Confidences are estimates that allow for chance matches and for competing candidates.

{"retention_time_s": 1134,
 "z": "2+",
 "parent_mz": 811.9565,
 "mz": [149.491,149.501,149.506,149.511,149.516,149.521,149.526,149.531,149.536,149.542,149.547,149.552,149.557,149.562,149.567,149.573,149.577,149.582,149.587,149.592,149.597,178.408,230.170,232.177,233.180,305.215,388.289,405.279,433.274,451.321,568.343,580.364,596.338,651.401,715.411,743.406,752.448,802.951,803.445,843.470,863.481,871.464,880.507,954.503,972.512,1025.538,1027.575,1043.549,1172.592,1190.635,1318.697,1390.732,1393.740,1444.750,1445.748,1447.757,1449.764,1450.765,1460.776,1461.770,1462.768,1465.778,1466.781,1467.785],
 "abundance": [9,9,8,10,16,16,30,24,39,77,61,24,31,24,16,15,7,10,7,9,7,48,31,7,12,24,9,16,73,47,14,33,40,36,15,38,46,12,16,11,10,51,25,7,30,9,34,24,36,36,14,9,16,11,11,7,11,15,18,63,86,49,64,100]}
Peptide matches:
1) (+304.21)-QYFQTAEK(+304.21) (prob. 0.99)
Modified residues: a TMTpro tag on the N-terminus and a TMTpro tag on K8
Molecular formula: C62[13C]14H117N13[15N]4O21
Precursor mass error: +1.4 ppm
Matched intensity: 40%
Cleavages seen: 7 of 7
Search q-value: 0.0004
Taxon: Homo sapiens
Stretches of unproven order: none
Assignments: 433.274 (b1) | 871.464 (b4) | 451.321 (y1) | 752.448 (y4) | 596.338 (b2) | 743.406 (b3) | 1190.635 (y7) | 1172.592 (b7) | 651.401 (y3) | 1027.575 (y6) | 580.364 (y2) | 972.512 (b5) | 880.507 (y5) | 1043.549 (b6) | 305.215 (tag ion) | 405.279 (a1) | 803.445 (prec-NH3++) | 715.411 (a3) | 568.343 (a2) | 802.951 (prec-H2O++) | 843.470 (a4) | 863.481 (y5-NH3) | 1025.538 (b6-H2O) | 954.503 (b5-H2O)

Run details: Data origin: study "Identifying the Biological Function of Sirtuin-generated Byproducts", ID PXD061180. This sample is of Homo sapiens origin. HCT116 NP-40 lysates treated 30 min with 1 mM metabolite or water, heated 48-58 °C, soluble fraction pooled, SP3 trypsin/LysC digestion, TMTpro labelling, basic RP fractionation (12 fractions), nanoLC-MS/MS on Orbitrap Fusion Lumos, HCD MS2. Sample details: strain: HCT116; material: cell lysate; extract: soluble fraction after 48-58 °C heat gradient; multiplexed treatments: water control, O-acetyl-ADP-ribose, ADP-ribose, nicotinamide, NAD, AMP (1 mM each). For digestion, trypsin was used. The fragmentation method was HCD, and the measurements were made on Orbitrap Fusion Lumos.